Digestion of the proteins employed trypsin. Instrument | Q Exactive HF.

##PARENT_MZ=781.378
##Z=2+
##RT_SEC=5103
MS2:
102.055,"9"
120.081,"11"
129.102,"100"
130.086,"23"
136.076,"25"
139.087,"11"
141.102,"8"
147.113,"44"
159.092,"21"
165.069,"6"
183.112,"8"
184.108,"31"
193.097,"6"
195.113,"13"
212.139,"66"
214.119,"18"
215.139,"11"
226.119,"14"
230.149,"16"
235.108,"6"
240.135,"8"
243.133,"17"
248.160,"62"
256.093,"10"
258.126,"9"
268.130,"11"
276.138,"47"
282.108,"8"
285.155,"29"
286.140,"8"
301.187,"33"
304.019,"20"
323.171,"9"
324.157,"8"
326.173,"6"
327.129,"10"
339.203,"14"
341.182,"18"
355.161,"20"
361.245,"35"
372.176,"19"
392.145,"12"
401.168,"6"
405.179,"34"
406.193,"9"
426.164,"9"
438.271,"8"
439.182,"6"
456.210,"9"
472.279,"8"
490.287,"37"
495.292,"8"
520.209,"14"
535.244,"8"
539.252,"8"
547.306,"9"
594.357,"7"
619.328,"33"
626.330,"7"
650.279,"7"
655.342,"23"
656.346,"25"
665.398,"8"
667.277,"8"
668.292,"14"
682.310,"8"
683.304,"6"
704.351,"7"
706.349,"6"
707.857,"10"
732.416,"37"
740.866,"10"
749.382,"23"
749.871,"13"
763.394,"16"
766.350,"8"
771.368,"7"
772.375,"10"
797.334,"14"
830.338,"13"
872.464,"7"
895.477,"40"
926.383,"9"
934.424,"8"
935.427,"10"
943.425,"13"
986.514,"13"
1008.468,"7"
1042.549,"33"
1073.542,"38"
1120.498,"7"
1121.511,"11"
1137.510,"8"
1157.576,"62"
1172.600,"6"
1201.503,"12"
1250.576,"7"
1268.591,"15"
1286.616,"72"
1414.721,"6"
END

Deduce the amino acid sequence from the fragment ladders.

The neutral mass of the precursor (m/z 781.378, 2+) is 1560.741 Da.

The y-ion series, read from the C-terminus, with a start of 19.018 (water plus a proton):
y1 147.113: +128.095 = K
y2 248.160: +101.047 = T
y3 361.245: +113.085 = L/I
y4 490.287: +129.042 = E
y5 619.328: +129.041 = E
y6 732.416: +113.088 = L/I
y7 895.477: +163.061 = Y
y8 1042.549: +147.072 = F
y9 1157.576: +115.027 = D
y10 1286.616: +129.040 = E
y11 1414.721: +128.105 = K
Between the last y ion and the whole peptide (MH+): 147.03 = M(+15.99)

The b ions, taken from the N-terminus, build up from a proton (1.007):
b2 276.138: +275.131 = maybe F + Q, or K + M(+15.99); order not shown
b3 405.179: +129.041 = E
b4 520.209: +115.030 = D
b5 667.277: +147.068 = F
b6 830.338: +163.061 = Y
b7 943.425: +113.087 = L/I
b9 1201.503: +258.078 = a mass that would fit E + E
Difference between MH+ less water and the last b ion: 342.24 = an unresolved gap

The matched peptide is M(+15.99)KEDFYLEELTK, calculated mass 1560.738 Da. Caveat: nothing in these steps tells L from I.

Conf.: 0.99
Marked peaks:
102.06,immonium E
120.08,immonium F
129.10,y1-H2O
130.09,y1-NH3
136.08,immonium Y
147.11,y1
212.14,b2-CH4SO
215.14,internal-LT
230.15,y2-H2O
243.13,internal-LE
248.16,y2
258.13,b2-H2O
276.14,b2
341.18,b3-CH4SO
361.25,y3
372.18,internal-LEE
392.15,internal-EDF
405.18,b3
426.16,internal-DFY
456.21,b4-CH4SO
472.28,y4-H2O
490.29,y4
520.21,b4
535.24,internal-YLEE
539.25,internal-DFYL
619.33,y5
667.28,b5
707.86,y11++
732.42,y6
749.38,parent-CH4SO++
772.38,parent-H2O++
830.34,b6
895.48,y7
943.43,b7
1008.47,b8-CH4SO
1042.55,y8
1137.51,b9-CH4SO
1157.58,y9
1201.50,b9
1268.59,y10-H2O
1286.62,y10
1414.72,y11